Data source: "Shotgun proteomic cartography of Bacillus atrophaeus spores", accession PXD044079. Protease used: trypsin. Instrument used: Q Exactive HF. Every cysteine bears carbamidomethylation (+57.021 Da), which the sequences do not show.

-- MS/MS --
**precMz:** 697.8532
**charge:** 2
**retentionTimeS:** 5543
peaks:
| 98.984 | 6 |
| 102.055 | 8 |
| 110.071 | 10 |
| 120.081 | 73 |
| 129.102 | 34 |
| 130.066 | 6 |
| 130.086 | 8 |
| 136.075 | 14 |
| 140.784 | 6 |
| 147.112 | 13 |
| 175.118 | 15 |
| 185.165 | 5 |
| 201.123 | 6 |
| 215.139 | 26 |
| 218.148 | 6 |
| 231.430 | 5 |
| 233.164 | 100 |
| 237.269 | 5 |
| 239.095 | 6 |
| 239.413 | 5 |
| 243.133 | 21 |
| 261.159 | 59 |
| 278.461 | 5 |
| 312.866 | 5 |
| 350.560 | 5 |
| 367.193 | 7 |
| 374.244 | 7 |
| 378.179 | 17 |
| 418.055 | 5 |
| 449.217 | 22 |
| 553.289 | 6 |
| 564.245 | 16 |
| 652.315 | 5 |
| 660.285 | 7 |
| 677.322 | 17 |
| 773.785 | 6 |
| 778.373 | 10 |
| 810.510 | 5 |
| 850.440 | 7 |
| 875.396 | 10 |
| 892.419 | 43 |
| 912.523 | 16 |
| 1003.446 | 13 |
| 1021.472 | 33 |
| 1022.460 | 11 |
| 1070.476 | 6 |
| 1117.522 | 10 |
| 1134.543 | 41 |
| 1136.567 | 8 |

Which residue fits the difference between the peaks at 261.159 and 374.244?
With a residue mass of 113.084, leucine or isoleucine (L/I) matches the gap of 113.085.

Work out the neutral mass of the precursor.
It is 1393.692 Da, since (m/z − 1.00728) × 2 gives that value.

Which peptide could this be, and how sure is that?
FILENTLDACAK - 99%

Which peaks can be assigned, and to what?
y1 = 147.112 | y2 = 218.148 | y3 = 378.179 | y4 = 449.217 | y5 = 564.245 | y6 = 677.322 | y7 = 778.373 | y8 = 892.419 | y9 = 1021.472 | y10 = 1134.543 | b2 = 261.159 | b3 = 374.244 | y1-H2O = 129.102 | y1-NH3 = 130.086 | y2-NH3 = 201.123 | y8-NH3 = 875.396 | y9-H2O = 1003.446 | y10-NH3 = 1117.522 | a2 = 233.164 | int. TL = 215.139 | int. LE = 243.133 | E immonium = 102.055 | F immonium = 120.081